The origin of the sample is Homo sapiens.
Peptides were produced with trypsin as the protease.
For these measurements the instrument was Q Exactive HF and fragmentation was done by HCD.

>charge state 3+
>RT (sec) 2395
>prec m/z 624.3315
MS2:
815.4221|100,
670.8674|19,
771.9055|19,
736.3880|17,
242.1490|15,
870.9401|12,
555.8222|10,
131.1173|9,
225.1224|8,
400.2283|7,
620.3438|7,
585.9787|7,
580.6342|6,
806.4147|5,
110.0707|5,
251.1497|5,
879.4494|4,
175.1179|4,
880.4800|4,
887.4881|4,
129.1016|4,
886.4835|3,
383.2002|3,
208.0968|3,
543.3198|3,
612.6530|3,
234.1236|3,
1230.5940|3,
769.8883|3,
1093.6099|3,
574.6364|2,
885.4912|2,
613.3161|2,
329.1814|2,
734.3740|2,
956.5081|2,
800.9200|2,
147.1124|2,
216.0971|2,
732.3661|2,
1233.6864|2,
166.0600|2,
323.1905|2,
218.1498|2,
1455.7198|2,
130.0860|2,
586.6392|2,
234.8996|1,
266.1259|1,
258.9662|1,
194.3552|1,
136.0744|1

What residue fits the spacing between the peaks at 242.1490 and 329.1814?
The separation is 87.0324, consistent with serine (S) at residue mass 87.0320.

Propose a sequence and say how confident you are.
{"LQSAMTEGGVVLREPQR": "high"}

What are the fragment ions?
y1: 175.12
int QS: 216.10
b2-NH3: 225.12
b2: 242.15
b3: 329.18
y3-NH3: 383.20
y3: 400.23
y10++: 555.82
y16+++: 586.64
y11++: 620.34
y12++: 670.87
b14++: 736.39
y14++: 771.91
y15-H2O++: 806.41
y15++: 815.42
y16-NH3++: 870.94
y16++: 879.45
y10-NH3: 1093.61